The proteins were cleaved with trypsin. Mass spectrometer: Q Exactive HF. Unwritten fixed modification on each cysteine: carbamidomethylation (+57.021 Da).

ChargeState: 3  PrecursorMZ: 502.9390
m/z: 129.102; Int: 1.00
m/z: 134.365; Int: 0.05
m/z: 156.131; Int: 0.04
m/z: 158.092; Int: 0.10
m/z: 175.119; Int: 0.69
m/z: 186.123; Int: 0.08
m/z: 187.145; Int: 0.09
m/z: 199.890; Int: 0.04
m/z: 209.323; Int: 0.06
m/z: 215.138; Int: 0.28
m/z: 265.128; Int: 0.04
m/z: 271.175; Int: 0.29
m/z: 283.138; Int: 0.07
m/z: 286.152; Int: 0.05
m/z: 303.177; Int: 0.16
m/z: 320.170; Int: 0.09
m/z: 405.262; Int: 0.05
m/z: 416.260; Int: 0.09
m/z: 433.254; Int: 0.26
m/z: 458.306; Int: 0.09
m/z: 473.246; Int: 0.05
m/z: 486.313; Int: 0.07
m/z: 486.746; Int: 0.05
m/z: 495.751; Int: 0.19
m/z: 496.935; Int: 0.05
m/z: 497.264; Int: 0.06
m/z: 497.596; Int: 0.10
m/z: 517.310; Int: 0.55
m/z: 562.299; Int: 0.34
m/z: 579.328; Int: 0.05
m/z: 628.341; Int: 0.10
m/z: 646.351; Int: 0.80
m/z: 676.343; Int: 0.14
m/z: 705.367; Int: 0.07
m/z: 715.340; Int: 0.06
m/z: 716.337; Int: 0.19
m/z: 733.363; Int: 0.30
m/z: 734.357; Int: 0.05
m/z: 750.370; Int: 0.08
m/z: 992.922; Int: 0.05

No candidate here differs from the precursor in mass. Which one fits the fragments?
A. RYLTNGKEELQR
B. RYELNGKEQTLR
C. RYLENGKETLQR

Best fit: C
The matched b and y ions number 6 for A, 8 for B and 11 for C.

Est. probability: 99%
Ion assignments:
y1 175.119
y2 303.177
y3 416.260
y4 517.310
y5 646.351
b2 320.170
b3 433.254
b4 562.299
b5 676.343
b6 733.363
b8²⁺ 495.751
y1-NH3 158.092
y2-NH3 286.152
y5-H2O 628.341
b6-NH3 716.337
b8-H2O²⁺ 486.746
a3 405.262
a6 705.367
precursor-H2O³⁺ 496.935
precursor-NH3³⁺ 497.264
GK internal 186.123
TL-CO internal 187.145
TL internal 215.138
precursor-NH3³⁺+i 497.596